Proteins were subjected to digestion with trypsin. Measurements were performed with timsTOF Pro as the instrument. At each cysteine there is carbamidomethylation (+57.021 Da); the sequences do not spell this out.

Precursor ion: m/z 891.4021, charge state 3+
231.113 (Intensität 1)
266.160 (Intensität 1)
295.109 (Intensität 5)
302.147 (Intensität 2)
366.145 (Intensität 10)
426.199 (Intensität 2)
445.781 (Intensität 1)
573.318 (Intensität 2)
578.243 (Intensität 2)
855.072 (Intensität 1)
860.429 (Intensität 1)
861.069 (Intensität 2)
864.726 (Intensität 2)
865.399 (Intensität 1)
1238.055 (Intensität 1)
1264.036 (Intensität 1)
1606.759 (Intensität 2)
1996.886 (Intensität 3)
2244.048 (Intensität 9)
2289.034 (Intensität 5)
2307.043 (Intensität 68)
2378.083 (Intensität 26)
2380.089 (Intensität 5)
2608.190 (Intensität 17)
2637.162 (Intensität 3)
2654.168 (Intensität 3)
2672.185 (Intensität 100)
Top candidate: M(ox)FAPNVDQM(ox)HVVNHCEGTPTVEK
Confidence in the match: 90%
Modified residues: oxidation on M1 and oxidation on M9; Formula: C112H174N32O38S3; Calculated monoisotopic mass: 2671.1829 Da; Bond coverage: 6 of 22
Fragment annotation: y5 = 573.318 | y8 = 860.429 | y14 = 1606.759 | y17 = 1996.886 | y20 = 2307.043 | y21 = 2378.083 | b2 = 295.109 | b3 = 366.145 | y20-H2O = 2289.034 | b2-CH4SO = 231.113 | b3-CH4SO = 302.147 | precursor = 2672.185 | internal-PNVD = 426.199